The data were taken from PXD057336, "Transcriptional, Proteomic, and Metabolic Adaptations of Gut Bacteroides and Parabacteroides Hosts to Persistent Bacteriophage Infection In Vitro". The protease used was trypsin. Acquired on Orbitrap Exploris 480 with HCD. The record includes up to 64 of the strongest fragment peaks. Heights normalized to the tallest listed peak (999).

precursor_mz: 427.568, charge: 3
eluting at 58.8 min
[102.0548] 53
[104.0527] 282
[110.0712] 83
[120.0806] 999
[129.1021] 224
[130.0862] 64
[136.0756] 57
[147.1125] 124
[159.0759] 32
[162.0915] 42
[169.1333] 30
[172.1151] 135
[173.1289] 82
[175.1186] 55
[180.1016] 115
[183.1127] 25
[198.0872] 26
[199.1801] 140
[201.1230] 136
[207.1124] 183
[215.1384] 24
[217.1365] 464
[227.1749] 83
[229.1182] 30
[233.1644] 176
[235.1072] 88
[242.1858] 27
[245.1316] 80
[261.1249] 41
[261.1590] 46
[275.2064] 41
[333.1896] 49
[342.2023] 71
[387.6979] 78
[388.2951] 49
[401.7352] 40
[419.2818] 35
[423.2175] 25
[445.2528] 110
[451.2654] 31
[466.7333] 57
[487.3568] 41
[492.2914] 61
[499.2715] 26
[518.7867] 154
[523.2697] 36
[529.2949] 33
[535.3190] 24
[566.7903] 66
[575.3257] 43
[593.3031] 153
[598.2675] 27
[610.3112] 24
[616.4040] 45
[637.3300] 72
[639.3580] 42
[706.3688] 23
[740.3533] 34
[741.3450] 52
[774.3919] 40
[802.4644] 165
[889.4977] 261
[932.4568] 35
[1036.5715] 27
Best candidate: MLFSGEEVLKK, probability 99%
Modified residues: none
Theoretical neutral mass: 1279.6846 Da
Intensity explained: 67%
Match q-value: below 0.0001
Neutral mass: 1279.682 Da
Residues whose order the peaks leave open: G5-E6
Fragment ions:
imm. E: 102.0548
imm. M: 104.0527
imm. F: 120.0806
y1-H2O: 129.1021
y1-NH3: 130.0862
y1: 147.1125
int EV-CO: 201.1230
int FS-CO: 207.1124
a2: 217.1365
int EV: 229.1182
int LF-CO: 233.1644
int FS: 235.1072
int LK: 242.1858
b2: 245.1316
int LF: 261.1590
y2: 275.2064
int EVL: 342.2023
y3: 388.2951
y7++: 401.7352
y8++: 445.2528
y4: 487.3568
y9++: 518.7867
y10++: 575.3257
y5: 616.4040
y7: 802.4644
y8: 889.4977
y9: 1036.5715